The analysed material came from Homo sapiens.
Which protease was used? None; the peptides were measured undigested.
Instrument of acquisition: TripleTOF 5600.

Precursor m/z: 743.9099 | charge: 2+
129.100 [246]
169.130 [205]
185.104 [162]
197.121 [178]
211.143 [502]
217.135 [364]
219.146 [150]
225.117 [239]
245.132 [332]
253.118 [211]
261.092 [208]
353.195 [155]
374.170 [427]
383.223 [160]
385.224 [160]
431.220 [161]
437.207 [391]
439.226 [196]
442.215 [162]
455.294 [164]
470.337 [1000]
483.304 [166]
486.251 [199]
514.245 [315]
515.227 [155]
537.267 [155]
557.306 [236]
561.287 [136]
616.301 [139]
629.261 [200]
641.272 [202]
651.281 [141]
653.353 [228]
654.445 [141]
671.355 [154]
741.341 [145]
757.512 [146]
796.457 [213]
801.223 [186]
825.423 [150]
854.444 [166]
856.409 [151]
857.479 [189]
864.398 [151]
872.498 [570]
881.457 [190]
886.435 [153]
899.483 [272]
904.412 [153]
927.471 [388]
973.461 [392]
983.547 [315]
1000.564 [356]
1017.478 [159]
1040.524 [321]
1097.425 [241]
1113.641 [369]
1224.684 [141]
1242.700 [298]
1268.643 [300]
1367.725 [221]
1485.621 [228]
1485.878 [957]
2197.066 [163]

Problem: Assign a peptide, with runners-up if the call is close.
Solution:
1. LMELQDCALPLLK - very high

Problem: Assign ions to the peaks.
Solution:
m/z 470.337: y4
m/z 654.445: y6
m/z 872.498: y8
m/z 1000.564: y9
m/z 1113.641: y10
m/z 557.306: y10²⁺
m/z 1242.700: y11
m/z 245.132: b2
m/z 374.170: b3
m/z 904.412: b8
m/z 1017.478: b9
m/z 129.100: y1-H2O
m/z 983.547: y9-NH3
m/z 1224.684: y11-H2O
m/z 217.135: a2

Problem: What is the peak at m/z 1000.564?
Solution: At m/z 1000.564: y9, corresponding to the last 9 residues (QDCALPLLK), charge 1+.

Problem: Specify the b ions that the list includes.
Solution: b2, b3, b8 and b9.

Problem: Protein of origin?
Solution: Malate dehydrogenase, cytoplasmic (MDH1, P40925), residues 54 to 66.

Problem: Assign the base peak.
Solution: m/z 470.337 is due to y4, that is, the last 4 residues (PLLK), charge 1+.